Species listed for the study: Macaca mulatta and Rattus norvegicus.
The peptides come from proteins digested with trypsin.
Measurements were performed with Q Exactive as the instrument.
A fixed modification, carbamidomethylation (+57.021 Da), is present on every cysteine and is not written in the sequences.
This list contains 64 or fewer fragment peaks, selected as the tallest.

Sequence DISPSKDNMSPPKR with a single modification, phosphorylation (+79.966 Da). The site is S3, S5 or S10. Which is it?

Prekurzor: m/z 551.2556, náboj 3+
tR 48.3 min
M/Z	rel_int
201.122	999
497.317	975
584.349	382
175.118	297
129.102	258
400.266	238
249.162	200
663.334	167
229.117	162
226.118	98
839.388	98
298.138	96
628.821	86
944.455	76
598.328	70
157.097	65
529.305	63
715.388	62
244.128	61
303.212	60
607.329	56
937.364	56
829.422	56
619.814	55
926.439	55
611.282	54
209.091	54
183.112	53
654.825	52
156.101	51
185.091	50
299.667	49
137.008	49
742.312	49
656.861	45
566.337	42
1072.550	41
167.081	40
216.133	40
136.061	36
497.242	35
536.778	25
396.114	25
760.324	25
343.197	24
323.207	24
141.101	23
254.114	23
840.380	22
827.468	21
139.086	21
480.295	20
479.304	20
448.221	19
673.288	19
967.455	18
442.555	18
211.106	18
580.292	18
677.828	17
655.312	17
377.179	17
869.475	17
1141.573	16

The peptide is DIS(+79.97)PSKDNMSPPKR, with the modification on S3. b3 at 396.114, y10++ at 580.292 and y11++ at 628.821: consistent with S3, not with S5. A fit to y5 at 584.349, y11++ at 628.821 and y8 at 944.455 is obtained with S3 and not with S10.

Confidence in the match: confident, 99%
Annotation: int PS-CO = 157.097, int PS-H2O = 167.081, y1 = 175.118, int PS = 185.091, a2 = 201.122, b2-H2O = 211.106, int SK = 216.133, b2 = 229.117, int KD = 244.128, y4++ = 249.162, b3-H3PO4 = 298.138, y2 = 303.212, int PPK = 323.207, b3 = 396.114, y3 = 400.266, y4-H2O = 479.304, y4-NH3 = 480.295, y4 = 497.317, y9++ = 536.778, y5-H2O = 566.337, y10++ = 580.292, y5 = 584.349, y11-H2O++ = 619.814, y11++ = 628.821, y12-H3PO4++ = 663.334, y6 = 715.388, y7 = 829.422, b8-H3PO4 = 839.388, y8-H2O = 926.439, b8 = 937.364, y8 = 944.455, y9 = 1072.550, y10-H2O = 1141.573